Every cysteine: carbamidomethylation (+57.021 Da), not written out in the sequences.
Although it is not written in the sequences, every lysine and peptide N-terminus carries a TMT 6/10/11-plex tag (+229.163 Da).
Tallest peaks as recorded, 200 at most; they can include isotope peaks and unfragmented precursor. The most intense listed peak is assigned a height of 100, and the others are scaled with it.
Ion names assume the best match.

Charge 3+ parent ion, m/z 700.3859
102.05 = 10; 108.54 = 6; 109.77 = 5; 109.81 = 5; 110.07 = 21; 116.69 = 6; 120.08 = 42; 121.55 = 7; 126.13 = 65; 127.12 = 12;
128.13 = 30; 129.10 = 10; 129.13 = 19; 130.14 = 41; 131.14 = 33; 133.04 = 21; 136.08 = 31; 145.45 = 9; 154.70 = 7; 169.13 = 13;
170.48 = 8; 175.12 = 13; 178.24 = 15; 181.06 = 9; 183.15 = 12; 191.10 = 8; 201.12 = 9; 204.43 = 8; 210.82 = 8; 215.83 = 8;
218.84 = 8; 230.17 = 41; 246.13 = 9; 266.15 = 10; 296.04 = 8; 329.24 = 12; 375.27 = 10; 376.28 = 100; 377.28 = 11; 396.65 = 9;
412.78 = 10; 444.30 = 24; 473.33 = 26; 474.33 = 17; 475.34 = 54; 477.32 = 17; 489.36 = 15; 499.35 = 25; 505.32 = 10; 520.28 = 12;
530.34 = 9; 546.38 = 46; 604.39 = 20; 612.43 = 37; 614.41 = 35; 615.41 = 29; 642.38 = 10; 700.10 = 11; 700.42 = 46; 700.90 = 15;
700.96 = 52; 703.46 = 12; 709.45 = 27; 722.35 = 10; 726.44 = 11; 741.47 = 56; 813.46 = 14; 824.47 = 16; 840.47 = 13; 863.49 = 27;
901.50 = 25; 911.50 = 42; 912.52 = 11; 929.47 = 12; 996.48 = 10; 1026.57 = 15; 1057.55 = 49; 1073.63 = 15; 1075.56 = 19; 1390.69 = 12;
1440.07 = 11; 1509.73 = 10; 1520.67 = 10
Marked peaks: 376.28 -> y1, 126.13 -> reporter ion, 741.47 -> b5, 475.34 -> y2, 1057.55 -> b8-H2O, 546.38 -> y3, 911.50 -> y6, 130.14 -> reporter ion, 230.17 -> tag ion, 612.43 -> b4, 131.14 -> reporter ion, 136.08 -> immonium Y, 128.13 -> reporter ion, 709.45 -> y4, 901.50 -> b6, 499.35 -> b3, 133.04 -> immonium C(cam), 1075.56 -> b8, 129.13 -> reporter ion, 824.47 -> y5, 329.24 -> b1, 127.12 -> reporter ion, 377.28 -> y1 13C, 102.05 -> immonium E, 201.12 -> int SI
Peptide: VIGIECSSISDYAVK (confidence 0.99)
Modifications: only the fixed ones
Chemical formula: C87[13C]8H157N19[15N]2O29S
Monoisotopic mass: 2098.1386 Da
Precursor error: -1.3 ppm
Matched intensity: 50%
Bonds covered: 12 of 14
Source protein: Protein arginine N-methyltransferase domain-containing protein (FAIM, A0ABI7XIH1)
Taxon: Felis catus
Measured neutral mass: 2098.136 Da

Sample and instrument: The sample analysed here came from Felis catus. Experimental condition: material: kidney medulla. Digestion enzyme: trypsin. Analysis was carried out on Orbitrap Fusion Lumos.